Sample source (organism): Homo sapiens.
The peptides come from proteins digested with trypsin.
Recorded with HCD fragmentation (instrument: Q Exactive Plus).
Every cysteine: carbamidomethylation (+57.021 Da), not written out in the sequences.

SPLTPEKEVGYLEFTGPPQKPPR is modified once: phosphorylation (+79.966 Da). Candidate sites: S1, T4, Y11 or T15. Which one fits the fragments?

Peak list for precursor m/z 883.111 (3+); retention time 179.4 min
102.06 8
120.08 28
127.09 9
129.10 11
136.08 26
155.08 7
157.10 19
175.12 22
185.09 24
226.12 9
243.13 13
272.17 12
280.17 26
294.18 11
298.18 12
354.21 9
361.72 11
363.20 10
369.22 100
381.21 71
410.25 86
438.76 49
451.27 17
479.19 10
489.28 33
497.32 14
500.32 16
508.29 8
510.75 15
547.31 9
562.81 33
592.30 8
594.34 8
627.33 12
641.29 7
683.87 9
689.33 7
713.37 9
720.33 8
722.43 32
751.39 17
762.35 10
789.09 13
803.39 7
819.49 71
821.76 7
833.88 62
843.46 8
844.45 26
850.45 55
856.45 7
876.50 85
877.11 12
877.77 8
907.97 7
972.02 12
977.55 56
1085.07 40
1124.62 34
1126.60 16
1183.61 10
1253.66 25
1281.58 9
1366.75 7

The modified site is T4, giving SPLT[Phospho]PEKEVGYLEFTGPPQKPPR. b2 at 185.09 and b3 at 298.18: consistent with T4, not with S1. Fits T4, not Y11: b4 at 479.19, y17²⁺ at 972.02 and y19²⁺ at 1085.07. Ion(s) y9 at 977.55, y19²⁺ at 1085.07 and y10 at 1124.62: match for T4, no match for T15.

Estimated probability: 98%
Explained peaks: 102.06 = E immonium, 120.08 = F immonium, 127.09 = internal GP-CO, 136.08 = Y immonium, 155.08 = internal GP, 157.10 = a2, 175.12 = y1, 185.09 = b2, 226.12 = internal PQ, 243.13 = internal LE, 272.17 = y2, 280.17 = b3-H2O, 298.18 = b3, 354.21 = internal PQK, 361.72 = y6²⁺, 369.22 = y3, 381.21 = b4-H3PO4, 410.25 = y7²⁺, 438.76 = y8²⁺, 451.27 = internal PPQK, 479.19 = b4, 489.28 = y9²⁺, 497.32 = y4, 562.81 = y10²⁺, 592.30 = b11-H3PO4²⁺, 627.33 = y11²⁺, 641.29 = b11²⁺, 713.37 = b13-H3PO4²⁺, 722.43 = y6, 762.35 = b13²⁺, 819.49 = y7, 843.46 = y15²⁺, 850.45 = precursor-H3PO4³⁺, 876.50 = y8, 877.11 = precursor-H2O³⁺, 907.97 = y16²⁺, 972.02 = y17²⁺, 977.55 = y9, 1085.07 = y19²⁺, 1124.62 = y10, 1126.60 = y20-H3PO4²⁺, 1253.66 = y11, 1281.58 = b11, 1366.75 = y12